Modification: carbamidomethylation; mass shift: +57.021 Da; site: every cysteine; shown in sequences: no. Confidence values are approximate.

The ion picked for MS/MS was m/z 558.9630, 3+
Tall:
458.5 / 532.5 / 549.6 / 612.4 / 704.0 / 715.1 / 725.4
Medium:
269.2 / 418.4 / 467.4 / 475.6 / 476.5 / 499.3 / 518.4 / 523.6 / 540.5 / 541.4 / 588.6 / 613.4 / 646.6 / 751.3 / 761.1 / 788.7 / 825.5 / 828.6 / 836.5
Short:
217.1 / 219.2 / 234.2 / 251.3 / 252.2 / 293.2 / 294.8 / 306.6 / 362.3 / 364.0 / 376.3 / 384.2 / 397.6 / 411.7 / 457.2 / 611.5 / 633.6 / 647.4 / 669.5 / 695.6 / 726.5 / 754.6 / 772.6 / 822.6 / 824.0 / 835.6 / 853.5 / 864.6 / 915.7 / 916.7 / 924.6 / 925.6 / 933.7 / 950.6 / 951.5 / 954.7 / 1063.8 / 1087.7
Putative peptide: SNK(+8.01)HIYAQIIDDNK(+8.01)
Est. probability: 99%
Competing matches: none close
Elemental formula: C60[13C]12H115N17[15N]4O24; Theoretical neutral mass: 1673.8708 Da; Precursor error: -2.2 ppm; Explained intensity: 52%; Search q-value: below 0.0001; From protein: Large ribosomal subunit protein uL18 (rplR, A6QJ76); Location: 36-49; Species: Staphylococcus aureus
Annotated peaks: 704.0 -> b12++ | 612.4 -> y5 | 532.5 -> b9++ | 725.4 -> y6 | 499.3 -> y4 | 588.6 -> b5 or b10++ | 523.6 -> b9-H2O++ | 269.2 -> y2 | 646.6 -> b11++ | 751.3 -> b6 | 418.4 -> y7-H2O++ | 761.1 -> b13++ | 613.4 -> y5 isotope | 950.6 -> b8 | 384.2 -> y3 | 853.5 -> y7 | 726.5 -> y6 isotope | 924.6 -> y8 | 822.6 -> b7 | 457.2 -> b4-H2O | 669.5 -> y11++ | 411.7 -> b7++ | 376.3 -> b6++ | 1063.8 -> b9 | 1087.7 -> y9 | 294.8 -> b5++ | 925.6 -> y8 isotope | 252.2 -> y2-NH3 | 251.3 -> y2-H2O | 951.5 -> b8 isotope

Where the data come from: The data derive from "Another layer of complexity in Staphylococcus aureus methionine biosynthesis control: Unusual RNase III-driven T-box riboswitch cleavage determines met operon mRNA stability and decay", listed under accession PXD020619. Organism: Staphylococcus aureus subsp. aureus str. Newman. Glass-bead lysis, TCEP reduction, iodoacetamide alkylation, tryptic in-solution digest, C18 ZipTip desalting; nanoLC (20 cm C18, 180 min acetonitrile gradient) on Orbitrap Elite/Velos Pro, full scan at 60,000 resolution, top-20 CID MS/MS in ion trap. Sample conditions: strain: Newman; material: cells; medium: chemically defined medium without methionine; treatment: methionine addition after methionine deprivation; dose: 10 mM methionine. Digestion of the proteins employed trypsin. Fragment masses are of low resolution, good to about 0.5 m/z.